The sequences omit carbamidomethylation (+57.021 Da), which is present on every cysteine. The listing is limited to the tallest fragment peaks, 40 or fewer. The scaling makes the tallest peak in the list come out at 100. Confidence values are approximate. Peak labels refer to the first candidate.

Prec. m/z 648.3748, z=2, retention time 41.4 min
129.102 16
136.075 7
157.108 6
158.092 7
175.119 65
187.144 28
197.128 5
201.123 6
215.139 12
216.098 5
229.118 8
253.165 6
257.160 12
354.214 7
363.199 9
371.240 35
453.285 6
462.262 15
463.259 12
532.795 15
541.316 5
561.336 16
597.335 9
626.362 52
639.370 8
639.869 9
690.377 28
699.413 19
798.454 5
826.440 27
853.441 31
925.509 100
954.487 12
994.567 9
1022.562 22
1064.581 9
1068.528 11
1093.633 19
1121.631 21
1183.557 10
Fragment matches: 175.119 = y1 +R, 699.413 = y7, 925.509 = y9 +PE, 463.259 = y9(2+), 215.139 = b2 +TL, 371.240 = b3 +R, 597.335 = b5 +PE, 826.440 = b8 +GTA, 1022.562 = b10 +PV, 1121.631 = b11 +V, 157.108 = y1-H2O, 158.092 = y1-NH3, 257.160 = y2-NH3, 453.285 = y4-NH3, 1064.581 = y10-NH3, 532.795 = y10-NH3(2+), 197.128 = b2-H2O, 354.214 = b3-NH3, 187.144 = a2, 994.567 = a10, 1093.633 = a11, 639.370 = precursor-H2O(2+), 639.869 = precursor-H2O(2+)+i
Best hit: TLRPEGTAPVVR 99%
Formula: C56H98N18O17
Bond coverage: 6 of 11
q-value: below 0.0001
Protein match: Histidine--tRNA ligase (hisS, H9UEH2)
Residues: 76-87
Protein's organism: Fervidobacterium pennivorans
Termini: one end was not made by the enzyme
Residues the ladder does not order: T1-L2, P4-E5, G6-A8, P9-V10

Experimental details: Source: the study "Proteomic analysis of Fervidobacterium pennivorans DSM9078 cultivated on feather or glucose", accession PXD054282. This one is from Fervidobacterium pennivorans DSM 9078. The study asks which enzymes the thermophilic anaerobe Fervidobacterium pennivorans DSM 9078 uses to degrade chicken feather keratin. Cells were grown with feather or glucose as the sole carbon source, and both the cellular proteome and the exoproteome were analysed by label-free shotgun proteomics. Conditions of this sample: strain: DSM 9078; genome: CP003260. Enzymatic digestion was performed using trypsin. Spectrometer: Orbitrap Exploris 480.